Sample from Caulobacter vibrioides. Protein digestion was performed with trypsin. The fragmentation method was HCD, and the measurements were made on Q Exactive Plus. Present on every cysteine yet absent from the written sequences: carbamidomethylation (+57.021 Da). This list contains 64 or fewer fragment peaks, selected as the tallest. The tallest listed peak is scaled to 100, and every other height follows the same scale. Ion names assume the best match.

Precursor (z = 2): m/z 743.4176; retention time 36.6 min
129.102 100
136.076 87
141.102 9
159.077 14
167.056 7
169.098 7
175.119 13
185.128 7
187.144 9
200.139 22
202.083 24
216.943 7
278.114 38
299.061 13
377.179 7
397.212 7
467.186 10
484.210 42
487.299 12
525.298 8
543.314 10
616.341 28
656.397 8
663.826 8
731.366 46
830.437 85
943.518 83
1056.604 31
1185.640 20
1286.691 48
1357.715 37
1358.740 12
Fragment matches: 175.119 is y1 +R; 487.299 is y5; 616.341 is y6 +E; 731.366 is y7 +D; 830.437 is y8 +V; 943.518 is y9 +L; 1056.604 is y10 +L; 1185.640 is y11 +E; 1286.691 is y12 +T; 1357.715 is y13 +A; 200.139 is b2 +KA; 543.314 is b5 +TEL; 656.397 is b6 +L; 525.298 is b5-18
Call: KATELLVDEVAAAR, 99%
Modifications: none
Elemental formula: C64H112N18O22
Calculated mass: 1484.8199 Da
Precursor mass error: +0.5 ppm
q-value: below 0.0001
From protein: Multifunctional fusion protein (ribA, A0A0H3C6U2)
Position in protein: 198-211
Precursor neutral mass: 1484.821 Da
Order taken from the database: V10-A13